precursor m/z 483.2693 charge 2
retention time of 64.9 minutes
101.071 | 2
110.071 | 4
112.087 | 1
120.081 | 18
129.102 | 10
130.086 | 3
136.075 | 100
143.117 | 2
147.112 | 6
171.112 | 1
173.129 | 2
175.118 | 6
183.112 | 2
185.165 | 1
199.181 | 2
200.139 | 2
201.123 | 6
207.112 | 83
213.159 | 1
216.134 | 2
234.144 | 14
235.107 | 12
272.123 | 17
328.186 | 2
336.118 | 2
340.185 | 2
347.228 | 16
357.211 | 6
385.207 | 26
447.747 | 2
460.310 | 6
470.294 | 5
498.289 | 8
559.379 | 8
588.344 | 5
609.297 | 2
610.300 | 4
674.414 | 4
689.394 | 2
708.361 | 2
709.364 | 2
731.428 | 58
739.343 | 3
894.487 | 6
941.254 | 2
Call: AYGDVLISK
Match probability: 0.99
Lower-ranked matches: n/a
Modified residues: none
Formula: C44H72N10O14
Calculated monoisotopic mass: 964.5229 Da
Error: +1.1 ppm
Cleavages seen: 8 of 8
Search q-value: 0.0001
Order taken from the database: none
Assigned peaks:
101.071 | 2 ?
110.071 | 4 ?
112.087 | 1 ?
120.081 | 18 ?
129.102 | 10 y1-H2O
130.086 | 3 y1-NH3
136.075 | 100 immonium Y
143.117 | 2 ?
147.112 | 6 y1
171.112 | 1 ?
173.129 | 2 int(IS-CO)
175.118 | 6 ?
183.112 | 2 int(IS-H2O)
185.165 | 1 int(VL-CO)
199.181 | 2 ?
200.139 | 2 ?
201.123 | 6 int(IS)
207.112 | 83 a2
213.159 | 1 int(VL)
216.134 | 2 y2-H2O
234.144 | 14 y2
235.107 | 12 b2
272.123 | 17 int(GDV)
328.186 | 2 int(DVL)
336.118 | 2 int(YGD)
340.185 | 2 ?
347.228 | 16 y3
357.211 | 6 y7-H2O++
385.207 | 26 int(GDVL)
447.747 | 2 y8++
460.310 | 6 y4
470.294 | 5 ?
498.289 | 8 ?
559.379 | 8 y5
588.344 | 5 ?
609.297 | 2 ?
610.300 | 4 ?
674.414 | 4 y6
689.394 | 2 ?
708.361 | 2 ?
709.364 | 2 ?
731.428 | 58 y7
739.343 | 3 ?
894.487 | 6 y8
941.254 | 2 ?

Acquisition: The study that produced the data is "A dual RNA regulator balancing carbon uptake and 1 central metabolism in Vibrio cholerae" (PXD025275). The sample under study is from Vibrio cholerae O1 biovar El Tor str. N16961. Experimental condition: material: cell lysate immunoprecipitate; genotype: wild type with empty vector control; treatment: anti-FLAG pull-down; medium: LB; time: mid-log phase. Enzyme used for proteolysis: trypsin. The measurements used Q Exactive Plus as the mass spectrometer and HCD for fragmentation.